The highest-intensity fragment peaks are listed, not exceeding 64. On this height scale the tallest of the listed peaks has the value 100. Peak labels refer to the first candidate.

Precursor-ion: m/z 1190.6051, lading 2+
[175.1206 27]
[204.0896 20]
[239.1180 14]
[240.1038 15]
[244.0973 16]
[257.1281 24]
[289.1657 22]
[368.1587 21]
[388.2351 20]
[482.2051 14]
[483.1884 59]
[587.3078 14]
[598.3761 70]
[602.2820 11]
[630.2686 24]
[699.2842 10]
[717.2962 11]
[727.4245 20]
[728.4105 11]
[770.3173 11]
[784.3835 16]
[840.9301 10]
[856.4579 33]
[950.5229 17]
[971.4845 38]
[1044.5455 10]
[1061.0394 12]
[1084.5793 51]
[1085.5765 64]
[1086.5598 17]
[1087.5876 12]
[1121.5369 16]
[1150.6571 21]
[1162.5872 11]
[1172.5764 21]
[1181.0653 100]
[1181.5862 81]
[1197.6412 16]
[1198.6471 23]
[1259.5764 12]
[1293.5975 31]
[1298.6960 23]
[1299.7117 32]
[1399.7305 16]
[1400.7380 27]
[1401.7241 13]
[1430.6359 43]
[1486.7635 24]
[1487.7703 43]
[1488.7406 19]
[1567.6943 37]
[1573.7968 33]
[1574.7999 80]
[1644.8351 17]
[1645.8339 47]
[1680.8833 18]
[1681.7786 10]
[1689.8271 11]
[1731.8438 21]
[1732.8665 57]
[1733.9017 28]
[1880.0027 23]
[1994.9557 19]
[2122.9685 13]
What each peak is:
y1 +R	175.1206
y9	1121.5369
y11 +GD	1293.5975
y12 +H	1430.6359
y13 +H	1567.6943
y18^2	1061.0394
b6	587.3078
b9 +LLH	950.5229
b10 +H	1087.5876
p-H2O^2	1181.5862
Proposed sequence: SGDTLLLLHHGDFSAEEVFHR, probability 90%
PTMs: none
Elemental formula: C106H158N30O33
Calculated monoisotopic mass: 2379.1608 Da
Precursor error: +14.7 ppm
Source protein: Transmembrane protein 43 (TMEM43, Q9BTV4)
Residues: 279-299
Protein's organism: Homo sapiens
Neutral mass: 2379.196 Da

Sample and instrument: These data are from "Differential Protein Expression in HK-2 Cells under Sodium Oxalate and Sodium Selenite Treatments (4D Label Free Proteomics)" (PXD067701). The biological material was derived from Homo sapiens. Sample conditions: strain: HK-2; material: cells. Protease for the digest: trypsin. Acquisition details: instrument Q Exactive, fragmentation HCD.